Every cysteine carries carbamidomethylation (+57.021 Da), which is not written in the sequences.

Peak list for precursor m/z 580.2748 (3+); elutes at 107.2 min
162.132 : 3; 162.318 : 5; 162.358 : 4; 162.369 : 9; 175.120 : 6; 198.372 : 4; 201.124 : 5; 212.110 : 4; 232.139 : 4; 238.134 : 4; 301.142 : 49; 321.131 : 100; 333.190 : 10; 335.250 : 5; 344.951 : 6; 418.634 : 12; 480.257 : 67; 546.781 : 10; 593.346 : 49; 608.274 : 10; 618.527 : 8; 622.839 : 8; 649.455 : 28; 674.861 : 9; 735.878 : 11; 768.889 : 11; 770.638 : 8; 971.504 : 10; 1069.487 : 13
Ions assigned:
175.120	y(1)+ +R
232.139	y(2)+ +G
333.190	y(3)+ +T
480.257	y(4)+ +F
593.346	y(5)+ +L
622.839	y(10)++
Candidate sequences:
* NGGS(ph)VHQICLLFTGR 90%
Chemical formula: C71H116N23O24PS
Calculated mass: 1737.8022 Da
Mass error: +0.2 ppm
Share of listed intensity explained: 30%
Observed mass: 1737.803 Da

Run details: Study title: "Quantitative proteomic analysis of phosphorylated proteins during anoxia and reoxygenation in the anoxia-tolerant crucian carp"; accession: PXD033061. The sample was obtained from Carassius carassius. Brain tissue lysed, acetone-precipitated, reduced, alkylated and trypsin-digested; phosphopeptides enriched on TiO2; nano-LC C18 50 cm, 180 min gradient; Q Exactive data-dependent top-10 HCD, label-free quantitation. Sample conditions: material: brain; extract: phosphopeptides (TiO2 enrichment). Proteolysis was carried out with trypsin. Which instrument? Q Exactive.